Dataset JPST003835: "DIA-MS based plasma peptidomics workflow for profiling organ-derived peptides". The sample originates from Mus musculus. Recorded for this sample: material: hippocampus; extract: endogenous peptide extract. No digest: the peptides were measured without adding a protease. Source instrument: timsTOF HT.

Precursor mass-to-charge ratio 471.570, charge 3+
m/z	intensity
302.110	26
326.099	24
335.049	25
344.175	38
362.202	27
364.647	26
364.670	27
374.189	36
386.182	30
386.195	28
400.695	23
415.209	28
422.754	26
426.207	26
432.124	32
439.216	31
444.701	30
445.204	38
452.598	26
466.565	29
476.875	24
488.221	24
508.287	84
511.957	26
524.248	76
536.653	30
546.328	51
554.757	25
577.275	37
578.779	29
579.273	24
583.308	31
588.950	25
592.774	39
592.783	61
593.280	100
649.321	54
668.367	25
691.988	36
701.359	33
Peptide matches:
* KSREADSMAAHLP [fairly high, 90%]
Modified residues: none
Bonds covered: 5 of 12
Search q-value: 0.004
Protein match: MAP3K12-binding inhibitory protein 1 (Mbip, Q99LQ1)
Taxon: Mus musculus
Measured neutral mass: 1411.688 Da
Ion assignments: 508.29: y5; 524.25: b10++; 649.32: b12++; 592.77: b11++; 344.18: b6++; 444.70: b8-NH3++